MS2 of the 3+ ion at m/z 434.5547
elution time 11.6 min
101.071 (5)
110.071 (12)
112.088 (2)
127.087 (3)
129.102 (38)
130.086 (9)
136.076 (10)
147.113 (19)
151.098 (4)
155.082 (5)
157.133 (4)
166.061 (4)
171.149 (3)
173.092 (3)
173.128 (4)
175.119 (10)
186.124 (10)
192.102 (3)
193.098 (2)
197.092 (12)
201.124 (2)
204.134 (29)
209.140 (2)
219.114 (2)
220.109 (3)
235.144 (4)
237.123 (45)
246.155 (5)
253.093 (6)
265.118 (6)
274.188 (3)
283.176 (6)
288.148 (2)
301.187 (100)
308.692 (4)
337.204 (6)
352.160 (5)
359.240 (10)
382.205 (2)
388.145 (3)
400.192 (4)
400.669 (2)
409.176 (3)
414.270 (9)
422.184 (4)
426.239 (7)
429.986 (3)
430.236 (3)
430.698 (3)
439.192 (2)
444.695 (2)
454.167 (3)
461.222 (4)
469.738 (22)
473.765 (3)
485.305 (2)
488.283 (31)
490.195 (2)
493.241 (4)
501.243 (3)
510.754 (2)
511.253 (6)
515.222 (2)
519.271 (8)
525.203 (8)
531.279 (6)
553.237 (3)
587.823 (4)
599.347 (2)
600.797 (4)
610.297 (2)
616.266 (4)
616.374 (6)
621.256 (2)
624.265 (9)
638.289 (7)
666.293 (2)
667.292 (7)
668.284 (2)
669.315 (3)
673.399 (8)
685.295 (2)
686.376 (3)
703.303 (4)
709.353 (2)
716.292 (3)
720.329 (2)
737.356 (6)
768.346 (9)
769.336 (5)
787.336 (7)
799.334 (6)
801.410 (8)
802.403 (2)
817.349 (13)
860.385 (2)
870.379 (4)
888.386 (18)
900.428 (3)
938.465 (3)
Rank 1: TYVHDSNALPGK, secure
Mods: none
Formula: C57H88N16O19
Error: +0.8 ppm
Share of listed intensity explained: 62%
Bond coverage: 11 of 11
Source protein: UDP-N-acetylglucosamine--N-acetylmuramyl-(pentapeptide) pyrophosphoryl-undecaprenol N-acetylglucosamine transferase (murG, B2UPW1)
Annotation: 147.113 [y1]; 204.134 [y2]; 301.187 [y3]; 151.098 [y3 2+]; 414.270 [y4]; 485.305 [y5]; 599.347 [y6]; 686.376 [y7]; 801.410 [y8]; 938.465 [y9]; 469.738 [y9 2+]; 519.271 [y10 2+]; 600.797 [y11 2+]; 265.118 [b2]; 501.243 [b4]; 616.266 [b5]; 703.303 [b6]; 352.160 [b6 2+]; 817.349 [b7]; 409.176 [b7 2+]; 888.386 [b8]; 444.695 [b8 2+]; 129.102 [y1-H2O]; 130.086 [y1-NH3]; 186.124 [y2-H2O]; 283.176 [y3-H2O]; 461.222 [y9-NH3 2+]; 510.754 [y10-NH3 2+]; 685.295 [b6-H2O]; 799.334 [b7-H2O]; 400.669 [b7-NH3 2+]; 870.379 [b8-H2O]; 237.123 [a2]; 860.385 [a8]; 127.087 [int PG-CO]; 155.082 [int PG]; 253.093 [int HD]; 388.145 [int DSNA]; 439.192 [int VHDS]; 454.167 [int HDSN]; 515.222 [int YVHD]; 110.071 [imm H]; 136.076 [imm Y]

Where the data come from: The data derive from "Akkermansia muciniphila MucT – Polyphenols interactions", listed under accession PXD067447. The sample was obtained from Akkermansia muciniphila ATCC BAA-835. Experimental condition: strain: MucT (ATCC BAA-835); material: cells; medium: basal medium; treatment: vehicle control; time: 21 h. Protein cleavage by trypsin. How were the spectra acquired? On Orbitrap Exploris 480, using HCD.